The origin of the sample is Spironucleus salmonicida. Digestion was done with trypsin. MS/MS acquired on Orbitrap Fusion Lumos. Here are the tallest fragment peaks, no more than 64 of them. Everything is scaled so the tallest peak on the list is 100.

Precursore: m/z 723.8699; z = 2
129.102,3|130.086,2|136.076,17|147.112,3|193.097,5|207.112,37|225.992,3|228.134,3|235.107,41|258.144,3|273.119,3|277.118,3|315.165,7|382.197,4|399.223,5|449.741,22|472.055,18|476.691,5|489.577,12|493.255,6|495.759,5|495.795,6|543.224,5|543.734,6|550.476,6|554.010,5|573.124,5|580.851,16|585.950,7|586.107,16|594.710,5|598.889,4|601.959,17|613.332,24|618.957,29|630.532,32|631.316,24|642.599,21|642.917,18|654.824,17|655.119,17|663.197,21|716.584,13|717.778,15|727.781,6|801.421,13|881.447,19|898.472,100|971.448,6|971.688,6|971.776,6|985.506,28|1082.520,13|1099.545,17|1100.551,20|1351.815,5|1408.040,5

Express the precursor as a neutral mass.
Mass (neutral) 1445.725 Da, computed as (m/z − 1.00728) × 2.

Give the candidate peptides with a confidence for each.
AYLNSPGINNQQK
Assignment confidence: almost certain, 99%
Lower-ranked matches: n/a

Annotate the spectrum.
{"y1-H2O": 129.102, "y1-NH3": 130.086, "imm(Y)": 136.076, "y1": 147.112, "a2": 207.112, "LN internal": 228.134, "b2": 235.107, "y2-NH3": 258.144, "LNS internal": 315.165, "y8^2": 449.741, "y9^2": 493.255, "y5": 631.316, "y7": 801.421, "y8-NH3": 881.447, "y8": 898.472, "y9": 985.506, "y10-NH3": 1082.520, "y10": 1099.545, "y10 iso1": 1100.551}

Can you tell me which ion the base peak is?
You are looking at y8 at m/z 898.472, which corresponds to the last 8 residues (PGINNQQK), charge 1+.

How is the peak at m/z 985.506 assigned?
The annotation at m/z 985.506 is y9, which stands for the last 9 residues (SPGINNQQK), charge 1+.

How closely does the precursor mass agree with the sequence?
The calculated m/z equals 723.8704; accordingly, the error equals -0.7 ppm.

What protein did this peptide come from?
Uncharacterized protein (SS50377_12187, V6LT12), residues 73 to 85.